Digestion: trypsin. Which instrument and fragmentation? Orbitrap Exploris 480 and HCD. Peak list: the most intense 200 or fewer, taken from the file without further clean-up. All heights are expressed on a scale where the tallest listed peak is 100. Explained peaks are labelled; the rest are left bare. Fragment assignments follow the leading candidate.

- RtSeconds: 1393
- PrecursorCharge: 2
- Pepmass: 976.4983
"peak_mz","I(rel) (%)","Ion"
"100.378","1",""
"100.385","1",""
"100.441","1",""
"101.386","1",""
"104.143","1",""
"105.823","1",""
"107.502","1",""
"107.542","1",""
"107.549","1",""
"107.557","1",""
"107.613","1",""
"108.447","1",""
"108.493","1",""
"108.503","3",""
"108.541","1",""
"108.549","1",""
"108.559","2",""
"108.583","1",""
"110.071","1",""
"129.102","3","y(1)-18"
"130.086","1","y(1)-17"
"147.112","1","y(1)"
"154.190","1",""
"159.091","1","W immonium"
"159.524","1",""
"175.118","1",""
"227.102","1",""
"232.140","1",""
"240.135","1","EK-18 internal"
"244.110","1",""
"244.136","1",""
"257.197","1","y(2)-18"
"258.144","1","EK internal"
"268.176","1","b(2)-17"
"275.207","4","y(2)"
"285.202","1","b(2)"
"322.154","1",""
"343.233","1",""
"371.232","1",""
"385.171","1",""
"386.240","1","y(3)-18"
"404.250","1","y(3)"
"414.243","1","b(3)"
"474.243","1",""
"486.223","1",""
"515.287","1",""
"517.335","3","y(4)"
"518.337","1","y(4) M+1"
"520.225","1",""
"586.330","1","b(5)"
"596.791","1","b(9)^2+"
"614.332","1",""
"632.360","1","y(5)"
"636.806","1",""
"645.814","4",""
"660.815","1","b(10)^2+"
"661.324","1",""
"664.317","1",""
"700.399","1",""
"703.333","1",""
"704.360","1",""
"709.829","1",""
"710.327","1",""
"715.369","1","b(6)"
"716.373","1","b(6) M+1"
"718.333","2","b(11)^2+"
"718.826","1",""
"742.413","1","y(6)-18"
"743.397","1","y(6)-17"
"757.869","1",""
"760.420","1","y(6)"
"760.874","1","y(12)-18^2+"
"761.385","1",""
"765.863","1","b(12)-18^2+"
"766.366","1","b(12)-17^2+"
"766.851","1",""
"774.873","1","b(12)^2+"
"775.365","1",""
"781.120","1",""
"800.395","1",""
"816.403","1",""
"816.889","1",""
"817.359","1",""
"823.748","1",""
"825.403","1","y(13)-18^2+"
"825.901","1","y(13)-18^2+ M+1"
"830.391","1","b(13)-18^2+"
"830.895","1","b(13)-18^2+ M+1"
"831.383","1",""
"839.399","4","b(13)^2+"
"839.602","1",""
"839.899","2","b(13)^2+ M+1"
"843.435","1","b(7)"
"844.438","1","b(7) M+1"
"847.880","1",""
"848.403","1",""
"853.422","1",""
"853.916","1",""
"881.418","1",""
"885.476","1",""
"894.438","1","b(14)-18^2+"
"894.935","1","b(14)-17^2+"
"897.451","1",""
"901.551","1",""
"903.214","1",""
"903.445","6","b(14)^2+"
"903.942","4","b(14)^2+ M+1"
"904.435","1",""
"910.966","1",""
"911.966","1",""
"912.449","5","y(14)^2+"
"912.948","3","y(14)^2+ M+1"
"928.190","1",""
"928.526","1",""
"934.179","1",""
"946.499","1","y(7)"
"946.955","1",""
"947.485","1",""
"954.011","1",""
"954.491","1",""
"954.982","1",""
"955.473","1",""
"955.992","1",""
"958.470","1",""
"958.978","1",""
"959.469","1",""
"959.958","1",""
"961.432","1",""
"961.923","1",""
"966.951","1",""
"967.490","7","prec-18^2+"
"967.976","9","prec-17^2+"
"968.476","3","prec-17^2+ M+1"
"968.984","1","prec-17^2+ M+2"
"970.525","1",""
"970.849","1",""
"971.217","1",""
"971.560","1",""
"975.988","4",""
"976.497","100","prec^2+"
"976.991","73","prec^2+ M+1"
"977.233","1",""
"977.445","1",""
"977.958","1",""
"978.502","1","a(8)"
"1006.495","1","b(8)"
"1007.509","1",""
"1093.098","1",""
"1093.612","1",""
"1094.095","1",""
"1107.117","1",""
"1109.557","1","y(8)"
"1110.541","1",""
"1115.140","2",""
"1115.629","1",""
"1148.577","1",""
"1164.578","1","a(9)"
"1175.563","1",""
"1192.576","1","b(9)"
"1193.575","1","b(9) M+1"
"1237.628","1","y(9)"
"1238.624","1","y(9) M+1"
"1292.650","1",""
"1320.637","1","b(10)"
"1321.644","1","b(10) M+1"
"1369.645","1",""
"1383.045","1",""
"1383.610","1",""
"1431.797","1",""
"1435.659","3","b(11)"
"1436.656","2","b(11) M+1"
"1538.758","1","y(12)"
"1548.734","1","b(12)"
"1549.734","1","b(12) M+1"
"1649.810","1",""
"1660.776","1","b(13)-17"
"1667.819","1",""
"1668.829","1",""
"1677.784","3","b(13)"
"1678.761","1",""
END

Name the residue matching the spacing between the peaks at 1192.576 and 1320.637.
That is a gap of 128.061, so it matches glutamine (Q) (residue mass 128.059).

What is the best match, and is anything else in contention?
- KRETAEQYWQDLEKK	0.99

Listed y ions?
y1, y2, y3, y4, y5, y6, y7, y8, y9, y12 and y14.

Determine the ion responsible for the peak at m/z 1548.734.
The ion b(12) gives the peak at m/z 1548.734; it corresponds to the first 12 residues (KRETAEQYWQDL), charge 1+.

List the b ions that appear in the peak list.
b2, b3, b5, b6, b7, b8, b9, b10, b11, b12, b13 and b14.